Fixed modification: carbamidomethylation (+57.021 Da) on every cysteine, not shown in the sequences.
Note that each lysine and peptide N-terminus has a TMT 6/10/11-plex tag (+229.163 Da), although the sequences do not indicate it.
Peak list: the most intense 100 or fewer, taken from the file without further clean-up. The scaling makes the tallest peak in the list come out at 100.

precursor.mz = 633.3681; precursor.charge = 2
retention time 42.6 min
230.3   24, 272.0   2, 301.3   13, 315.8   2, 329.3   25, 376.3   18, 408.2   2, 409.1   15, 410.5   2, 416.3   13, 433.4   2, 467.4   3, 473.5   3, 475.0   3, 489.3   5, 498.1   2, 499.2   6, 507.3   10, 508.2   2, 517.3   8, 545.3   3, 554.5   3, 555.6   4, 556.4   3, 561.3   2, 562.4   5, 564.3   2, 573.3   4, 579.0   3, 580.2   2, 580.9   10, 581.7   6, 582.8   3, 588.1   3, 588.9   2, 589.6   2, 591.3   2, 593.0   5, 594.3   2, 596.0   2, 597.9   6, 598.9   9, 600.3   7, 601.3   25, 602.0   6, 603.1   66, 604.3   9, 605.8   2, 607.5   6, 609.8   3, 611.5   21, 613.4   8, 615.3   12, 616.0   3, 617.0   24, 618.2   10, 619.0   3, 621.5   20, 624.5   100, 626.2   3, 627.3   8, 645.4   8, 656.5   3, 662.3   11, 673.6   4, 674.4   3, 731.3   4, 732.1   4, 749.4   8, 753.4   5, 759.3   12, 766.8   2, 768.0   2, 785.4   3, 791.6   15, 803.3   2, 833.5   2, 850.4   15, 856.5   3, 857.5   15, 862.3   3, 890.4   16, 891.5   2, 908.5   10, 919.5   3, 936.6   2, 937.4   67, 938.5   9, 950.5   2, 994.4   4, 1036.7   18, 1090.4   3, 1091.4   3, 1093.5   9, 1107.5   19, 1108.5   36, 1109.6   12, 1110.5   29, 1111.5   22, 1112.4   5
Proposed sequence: VSTQNMK
Confidence: secure, 99%
Monoisotopic mass: 1264.7215 Da | Error: +0.1 ppm | Intensity explained: 37% | Bonds covered: 6 of 6 | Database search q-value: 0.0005 | Observed mass: 1264.722 Da
Ions assigned: 301.3 a1 | 329.3 b1 | 376.3 y1 | 416.3 b2 | 507.3 y2 | 508.2 y2 13C | 517.3 b3 | 621.5 y3 | 624.5 precursor-H2O²⁺ | 627.3 b4-H2O | 645.4 b4 | 749.4 y4 | 759.3 b5 | 850.4 y5 | 890.4 b6 | 891.5 b6 13C | 919.5 y6-H2O | 937.4 y6 | 938.5 y6 13C

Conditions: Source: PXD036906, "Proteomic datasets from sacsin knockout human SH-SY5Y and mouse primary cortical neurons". The sample analysed here came from Mus musculus. Digest: trypsin. The peptide ions were fragmented by CID. Expect fragment mass errors of up to 0.5 m/z.